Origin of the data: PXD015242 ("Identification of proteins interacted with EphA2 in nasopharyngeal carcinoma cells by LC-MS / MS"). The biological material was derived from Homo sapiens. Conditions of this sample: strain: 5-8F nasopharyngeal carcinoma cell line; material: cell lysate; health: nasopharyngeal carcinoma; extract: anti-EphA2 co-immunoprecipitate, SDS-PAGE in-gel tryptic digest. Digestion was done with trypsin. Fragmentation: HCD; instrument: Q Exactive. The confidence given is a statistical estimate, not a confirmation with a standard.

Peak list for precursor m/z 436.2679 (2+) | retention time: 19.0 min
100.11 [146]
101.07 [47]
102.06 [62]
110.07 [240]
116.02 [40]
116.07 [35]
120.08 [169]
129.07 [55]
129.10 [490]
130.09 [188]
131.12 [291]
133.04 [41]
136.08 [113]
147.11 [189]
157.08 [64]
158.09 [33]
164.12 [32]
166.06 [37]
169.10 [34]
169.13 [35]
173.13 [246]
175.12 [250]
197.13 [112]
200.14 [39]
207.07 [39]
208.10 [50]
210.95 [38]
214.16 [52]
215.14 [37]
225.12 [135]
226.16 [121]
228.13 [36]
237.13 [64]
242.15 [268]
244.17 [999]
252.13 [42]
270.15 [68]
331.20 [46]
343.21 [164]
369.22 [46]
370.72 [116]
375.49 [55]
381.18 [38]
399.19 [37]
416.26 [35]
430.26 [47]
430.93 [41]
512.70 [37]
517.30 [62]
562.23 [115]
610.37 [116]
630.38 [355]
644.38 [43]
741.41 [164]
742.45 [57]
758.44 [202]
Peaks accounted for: 101.07 Q immonium, 129.10 y(1)-H2O+, 130.09 y(1)-NH3+, 147.11 y(1)+, 169.13 int(VP-CO), 197.13 int(VP), 214.16 a(2)+, 225.12 b(2)-NH3+, 226.16 y(2)-H2O+, 242.15 b(2)+, 244.17 y(2)+, 370.72 y(7)-H2O++, 430.26 y(4)+, 517.30 y(5)+, 610.37 b(6)-H2O+, 630.38 y(6)+, 741.41 y(7)-NH3+, 758.44 y(7)+
Candidate peptides:
1. IQLSSVPK	0.99
Formula: C39H70N10O12
Backbone bonds with an ion: 6 of 7
Source protein: Meiosis regulator and mRNA stability factor 1 (MARF1, Q9Y4F3)
Position in protein: 91-98
Order not fixed by the main ion series: S5-V6